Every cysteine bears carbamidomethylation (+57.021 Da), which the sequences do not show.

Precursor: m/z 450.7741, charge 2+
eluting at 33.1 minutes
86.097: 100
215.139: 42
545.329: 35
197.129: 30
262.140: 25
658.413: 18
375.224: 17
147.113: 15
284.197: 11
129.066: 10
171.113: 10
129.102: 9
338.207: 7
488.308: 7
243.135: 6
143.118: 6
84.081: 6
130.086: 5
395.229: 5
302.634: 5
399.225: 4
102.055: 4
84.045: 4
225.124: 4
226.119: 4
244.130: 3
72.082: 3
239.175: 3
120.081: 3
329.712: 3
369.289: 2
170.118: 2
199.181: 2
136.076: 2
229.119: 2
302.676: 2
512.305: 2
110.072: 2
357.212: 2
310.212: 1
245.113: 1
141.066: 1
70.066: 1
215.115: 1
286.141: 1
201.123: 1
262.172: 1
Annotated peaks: 147.113: y1+, 262.140: y2+, 375.224: y3+, 488.308: y4+, 545.329: y5+, 658.413: y6+, 329.712: y6++, 243.135: b2+, 129.102: y1-H2O+, 130.086: y1-NH3+, 244.130: y2-H2O+, 245.113: y2-NH3+, 357.212: y3-H2O+, 225.124: b2-H2O+, 338.207: b3-H2O+, 395.229: b4-H2O+, 102.055: a1+, 215.139: a2+, 143.118: int. LG-CO, 171.113: int. LG, 201.123: int. LD-CO, 229.119: int. LD, 284.197: int. ILG, 399.225: int. GLLD, 84.045: Imm-E-H2O, 84.081: Imm-K-NH3, 86.097: Imm-L/I
Leading candidate: EILGLLDK
Probability: 99%
Other candidates: none
Mods: none
Elemental formula: C41H73N9O13
Calculated monoisotopic mass: 899.5328 Da
Share of listed intensity explained: 82%
Cleavages seen: 6 of 7
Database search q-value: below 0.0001
Protein: 14-3-3 protein (EmuJ_001192500, A0A068Y0R4)
Protein positions: 99-106

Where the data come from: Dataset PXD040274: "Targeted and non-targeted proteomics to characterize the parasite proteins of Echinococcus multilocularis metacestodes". Species sampled: Echinococcus multilocularis. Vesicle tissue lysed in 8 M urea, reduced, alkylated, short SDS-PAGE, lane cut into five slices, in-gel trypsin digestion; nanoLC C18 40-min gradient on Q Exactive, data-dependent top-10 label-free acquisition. Sample details: material: metacestode vesicle tissue; method: nanoLC C18, Q Exactive, data-dependent label-free. Enzyme used for proteolysis: trypsin. Fragmentation mode: HCD.